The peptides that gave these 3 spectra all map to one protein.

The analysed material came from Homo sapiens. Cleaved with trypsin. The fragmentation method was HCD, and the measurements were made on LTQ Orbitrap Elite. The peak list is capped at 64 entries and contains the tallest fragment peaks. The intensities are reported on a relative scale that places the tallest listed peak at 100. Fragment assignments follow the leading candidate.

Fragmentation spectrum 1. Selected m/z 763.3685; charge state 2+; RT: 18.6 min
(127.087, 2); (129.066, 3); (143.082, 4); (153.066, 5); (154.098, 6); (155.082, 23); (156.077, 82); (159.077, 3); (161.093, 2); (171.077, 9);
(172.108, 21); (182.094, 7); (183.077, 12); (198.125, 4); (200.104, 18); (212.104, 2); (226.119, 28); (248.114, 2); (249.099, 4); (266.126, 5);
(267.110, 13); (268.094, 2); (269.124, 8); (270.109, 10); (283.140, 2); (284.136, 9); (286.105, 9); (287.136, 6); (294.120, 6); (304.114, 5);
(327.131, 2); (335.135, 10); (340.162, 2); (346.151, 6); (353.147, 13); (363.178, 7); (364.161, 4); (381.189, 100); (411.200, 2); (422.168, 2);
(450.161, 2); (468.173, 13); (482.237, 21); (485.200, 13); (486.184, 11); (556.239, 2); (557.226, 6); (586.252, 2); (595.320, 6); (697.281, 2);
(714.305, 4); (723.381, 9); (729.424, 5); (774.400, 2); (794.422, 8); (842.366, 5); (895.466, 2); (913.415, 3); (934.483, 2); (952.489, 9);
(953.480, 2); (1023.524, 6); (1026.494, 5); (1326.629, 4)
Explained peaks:
- 156.08: y(1)
- 284.14: y(2)
- 381.19: y(3)
- 482.24: y(4)
- 595.32: y(5)
- 723.38: y(7)
- 794.42: y(8)
- 895.47: y(9)
- 952.49: y(10)
- 1023.52: y(11)
- 1326.63: y(14)
- 200.10: b(2)
- 287.14: b(3)
- 266.13: y(2)-H2O
- 267.11: y(2)-NH3
- 363.18: y(3)-H2O
- 364.16: y(3)-NH3
- 934.48: y(10)-H2O
- 182.09: b(2)-H2O
- 183.08: b(2)-NH3
- 269.12: b(3)-H2O
- 270.11: b(3)-NH3
- 485.20: b(5)-H2O
- 486.18: b(5)-NH3
- 556.24: b(6)-H2O
- 557.23: b(6)-NH3
- 714.31: b(8)-H2O
- 842.37: b(10)-H2O
- 1026.49: b(12)-H2O
- 172.11: a(2)
- 129.07: int AG
- 159.08: int AS
- 198.13: int PQ-CO
- 226.12: int PQ
- 286.11: int STD-H2O
- 304.11: int STD
Matches:
1. QASTDAGTAGALTPQH (prob. 99%)

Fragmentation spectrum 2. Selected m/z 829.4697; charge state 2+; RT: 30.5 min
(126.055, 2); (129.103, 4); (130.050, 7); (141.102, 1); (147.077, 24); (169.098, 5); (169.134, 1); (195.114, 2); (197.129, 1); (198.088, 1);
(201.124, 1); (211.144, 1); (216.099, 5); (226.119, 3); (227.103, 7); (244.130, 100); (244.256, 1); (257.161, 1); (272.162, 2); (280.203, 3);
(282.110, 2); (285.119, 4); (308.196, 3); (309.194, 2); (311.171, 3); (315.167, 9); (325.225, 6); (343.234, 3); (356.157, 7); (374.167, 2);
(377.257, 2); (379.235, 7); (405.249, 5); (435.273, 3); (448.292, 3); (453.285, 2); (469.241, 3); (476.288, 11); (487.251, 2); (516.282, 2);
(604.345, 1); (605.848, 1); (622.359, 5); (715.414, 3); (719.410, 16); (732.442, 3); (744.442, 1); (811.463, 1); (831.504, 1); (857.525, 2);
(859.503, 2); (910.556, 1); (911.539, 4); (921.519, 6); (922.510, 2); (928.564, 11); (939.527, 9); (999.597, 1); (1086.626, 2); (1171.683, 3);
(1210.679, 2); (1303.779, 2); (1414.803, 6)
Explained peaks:
- 147.08: y(1)
- 244.13: y(2)
- 315.17: y(3)
- 622.36: y(6)
- 719.41: y(7)
- 1171.68: y(11)
- 201.12: b(2)
- 487.25: b(5)
- 811.46: b(8)
- 939.53: b(9)
- 1414.80: b(14)
- 130.05: y(1)-NH3
- 226.12: y(2)-H2O
- 227.10: y(2)-NH3
- 311.17: b(3)-H2O
- 469.24: b(5)-H2O
- 921.52: b(9)-H2O
- 922.51: b(9)-NH3
- 911.54: a(9)
- 141.10: int AP-CO
- 169.10: int AP
- 169.13: int PV-CO
- 195.11: int PP
- 197.13: int PV
- 198.09: int SQ-H2O
- 211.14: int PL
- 216.10: int SQ
- 257.16: int KQ
- 308.20: int PPL
- 325.23: int PVK
- 374.17: int SQSA
- 379.24: int PPLA
- 405.25: int PPPL
- 453.29: int PVKQ
- 476.29: int PPPLA
Matches:
1. ISQSAPVKQPPPLAPQ (prob. 99%)

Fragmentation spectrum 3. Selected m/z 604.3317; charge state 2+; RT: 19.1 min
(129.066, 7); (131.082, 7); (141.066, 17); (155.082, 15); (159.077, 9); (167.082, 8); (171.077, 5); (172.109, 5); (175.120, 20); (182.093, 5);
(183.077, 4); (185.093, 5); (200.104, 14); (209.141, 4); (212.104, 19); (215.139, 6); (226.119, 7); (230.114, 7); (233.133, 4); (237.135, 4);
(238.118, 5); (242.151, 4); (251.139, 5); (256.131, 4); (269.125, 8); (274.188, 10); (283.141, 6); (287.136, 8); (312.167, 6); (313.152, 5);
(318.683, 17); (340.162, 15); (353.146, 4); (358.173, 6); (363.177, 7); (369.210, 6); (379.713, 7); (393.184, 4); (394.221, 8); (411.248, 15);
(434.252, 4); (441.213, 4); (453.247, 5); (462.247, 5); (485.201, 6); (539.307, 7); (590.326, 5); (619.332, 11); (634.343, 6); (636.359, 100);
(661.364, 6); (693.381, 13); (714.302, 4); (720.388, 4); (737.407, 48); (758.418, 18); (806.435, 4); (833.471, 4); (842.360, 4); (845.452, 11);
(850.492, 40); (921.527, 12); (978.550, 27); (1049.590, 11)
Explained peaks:
- 175.12: y(1)
- 274.19: y(2)
- 411.25: y(3)
- 539.31: y(4)
- 636.36: y(5)
- 737.41: y(6)
- 369.21: y(6)++
- 850.49: y(7)
- 921.53: y(8)
- 978.55: y(9)
- 1049.59: y(10)
- 159.08: b(2)
- 230.11: b(3)
- 287.14: b(4)
- 358.17: b(5)
- 394.22: y(3)-NH3
- 619.33: y(5)-NH3
- 720.39: y(6)-NH3
- 833.47: y(7)-NH3
- 141.07: b(2)-H2O
- 212.10: b(3)-H2O
- 269.13: b(4)-H2O
- 340.16: b(5)-H2O
- 453.25: b(6)-H2O
- 131.08: a(2)
- 129.07: int AG
- 200.10: int AGA
- 209.14: int HV-CO
- 215.14: int LT
- 226.12: int PQ
- 237.14: int HV
- 242.15: int GAL
- 363.18: int PQH
- 462.25: int PQHV
Matches:
1. GTAGALTPQHVR (prob. 99%)

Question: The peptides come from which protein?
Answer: Transcriptional coactivator YAP1 (YAP1, P46937).

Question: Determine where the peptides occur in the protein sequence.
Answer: QASTDAGTAGALTPQH (107-122), GTAGALTPQHVR (113-124), ISQSAPVKQPPPLAPQ (273-288).

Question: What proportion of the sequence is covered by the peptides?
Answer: Covered residues: 34/504 (7%).